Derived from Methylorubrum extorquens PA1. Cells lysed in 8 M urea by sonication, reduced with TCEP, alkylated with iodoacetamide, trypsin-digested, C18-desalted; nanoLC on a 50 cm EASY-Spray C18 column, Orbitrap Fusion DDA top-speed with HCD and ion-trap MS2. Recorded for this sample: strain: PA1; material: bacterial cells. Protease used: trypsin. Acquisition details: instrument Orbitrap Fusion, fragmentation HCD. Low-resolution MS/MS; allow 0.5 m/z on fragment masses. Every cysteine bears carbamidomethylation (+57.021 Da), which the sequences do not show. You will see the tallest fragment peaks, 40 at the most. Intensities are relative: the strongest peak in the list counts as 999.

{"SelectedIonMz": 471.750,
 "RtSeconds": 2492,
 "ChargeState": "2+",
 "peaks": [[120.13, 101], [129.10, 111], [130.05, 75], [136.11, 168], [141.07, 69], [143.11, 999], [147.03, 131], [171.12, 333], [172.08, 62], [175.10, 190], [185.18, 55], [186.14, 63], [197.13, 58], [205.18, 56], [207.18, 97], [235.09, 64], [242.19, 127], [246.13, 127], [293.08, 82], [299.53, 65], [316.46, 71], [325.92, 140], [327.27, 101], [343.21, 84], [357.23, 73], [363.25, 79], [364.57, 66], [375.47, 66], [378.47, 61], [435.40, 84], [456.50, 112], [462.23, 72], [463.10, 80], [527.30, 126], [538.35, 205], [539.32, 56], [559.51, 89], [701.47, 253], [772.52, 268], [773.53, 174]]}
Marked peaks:
- y1 +K, 147.03
- y2 +V, 246.13
- y3 +E, 375.47
- y4 +Y, 538.35
- y5 +Y, 701.47
- y6 +A, 772.52
- b2 +GL, 171.12
- b3 +A, 242.19
- y1-H2O, 129.10
- y3-H2O, 357.23
- a2, 143.11
- parent-H2O^2+, 463.10
- imm(Y), 136.11
- y4 13C, 539.32
- y6 13C, 773.53
Peptide call: GLAYYEVK (0.99)
Formula: C45H67N9O13 | Calculated mass: 941.4858 Da | Intensity explained: 60% | Bonds covered: 6 of 7 | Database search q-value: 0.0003 | Neutral mass: 941.485 Da